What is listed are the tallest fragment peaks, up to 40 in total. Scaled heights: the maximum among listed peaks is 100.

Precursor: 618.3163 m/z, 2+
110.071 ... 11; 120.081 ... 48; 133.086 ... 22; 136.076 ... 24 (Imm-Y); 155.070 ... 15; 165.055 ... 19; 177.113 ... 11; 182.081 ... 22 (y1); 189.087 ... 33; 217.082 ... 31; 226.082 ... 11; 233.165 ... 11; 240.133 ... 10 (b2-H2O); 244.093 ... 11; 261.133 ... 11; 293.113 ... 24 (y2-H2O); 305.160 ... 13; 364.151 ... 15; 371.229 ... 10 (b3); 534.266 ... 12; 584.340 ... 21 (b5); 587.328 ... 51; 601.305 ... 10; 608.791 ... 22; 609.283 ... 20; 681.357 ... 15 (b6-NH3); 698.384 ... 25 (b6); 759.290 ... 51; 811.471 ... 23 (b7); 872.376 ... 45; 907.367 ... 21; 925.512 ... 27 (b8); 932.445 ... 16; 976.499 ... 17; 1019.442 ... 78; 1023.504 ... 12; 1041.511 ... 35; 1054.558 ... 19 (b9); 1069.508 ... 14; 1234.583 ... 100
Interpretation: KEINVNINEY, probability 0.99
Molecular formula: C54H86N14O19 | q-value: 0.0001 | Protein: Dynamin-binding protein (DNMBP, Q6XZF7) | Taxon: Homo sapiens | Observed mass: 1234.618 Da

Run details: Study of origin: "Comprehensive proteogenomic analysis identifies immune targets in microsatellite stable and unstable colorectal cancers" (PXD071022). The sample derives from Homo sapiens. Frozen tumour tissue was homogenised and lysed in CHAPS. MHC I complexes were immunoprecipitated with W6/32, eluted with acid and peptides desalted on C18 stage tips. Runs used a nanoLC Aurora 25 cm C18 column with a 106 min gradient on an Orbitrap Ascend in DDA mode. Sample conditions: material: primary tumor tissue (sigmoid colon); clinical group: colon adenocarcinoma; extract: HLA class I peptides (W6/32 immunoprecipitation). No enzymatic digestion preceded the measurement of these peptides. Acquired on Orbitrap Ascend.